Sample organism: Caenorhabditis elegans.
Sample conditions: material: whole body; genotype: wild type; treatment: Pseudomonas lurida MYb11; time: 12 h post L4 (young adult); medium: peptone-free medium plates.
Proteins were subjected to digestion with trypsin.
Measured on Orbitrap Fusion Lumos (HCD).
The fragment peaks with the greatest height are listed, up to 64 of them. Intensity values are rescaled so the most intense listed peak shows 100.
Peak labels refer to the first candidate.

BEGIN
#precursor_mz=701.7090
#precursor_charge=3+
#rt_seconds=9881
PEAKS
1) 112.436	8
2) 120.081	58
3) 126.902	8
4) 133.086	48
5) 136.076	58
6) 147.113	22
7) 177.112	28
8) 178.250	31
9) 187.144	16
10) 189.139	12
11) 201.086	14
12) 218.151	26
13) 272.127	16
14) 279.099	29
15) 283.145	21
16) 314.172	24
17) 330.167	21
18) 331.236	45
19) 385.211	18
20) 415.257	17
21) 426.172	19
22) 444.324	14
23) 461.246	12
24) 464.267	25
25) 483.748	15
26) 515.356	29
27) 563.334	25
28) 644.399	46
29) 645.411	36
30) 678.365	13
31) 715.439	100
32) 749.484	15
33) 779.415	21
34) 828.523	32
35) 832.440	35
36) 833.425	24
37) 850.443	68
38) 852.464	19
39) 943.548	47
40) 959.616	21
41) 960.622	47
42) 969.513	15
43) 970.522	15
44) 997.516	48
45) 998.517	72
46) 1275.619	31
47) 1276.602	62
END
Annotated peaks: {"y1 +K": 147.113, "y2 +A": 218.151, "y3 +L": 331.236, "y4 +I": 444.324, "y5 +A": 515.356, "y6 +E": 644.399, "y7 +A": 715.439, "y8 +L": 828.523, "y9 +D": 943.548, "b4": 464.267, "b5 +V": 563.334, "b6 +D": 678.365, "b7 +T": 779.415, "b8 +A": 850.443, "b9 +F": 997.516, "b11 +YD": 1275.619, "b8-H2O": 832.440, "b8-NH3": 833.425, "int(AE)": 201.086, "int(AEA)": 272.127, "int(YD)": 279.099, "int(LAE)": 314.172, "int(LAEA)": 385.211, "imm(F)": 120.081, "imm(Y)": 136.076}
Match: LNVHVDTAFYDLAEAILAK
Assignment confidence: 0.99
Molecular formula: C97H151N23O29
Intensity explained: 61%
Bond coverage: 15 of 18
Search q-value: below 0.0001
Source protein: Ras-related protein Rab-10 (rab-10, Q94148)
Organism: Caenorhabditis elegans
Residues the ladder does not order: L1-H4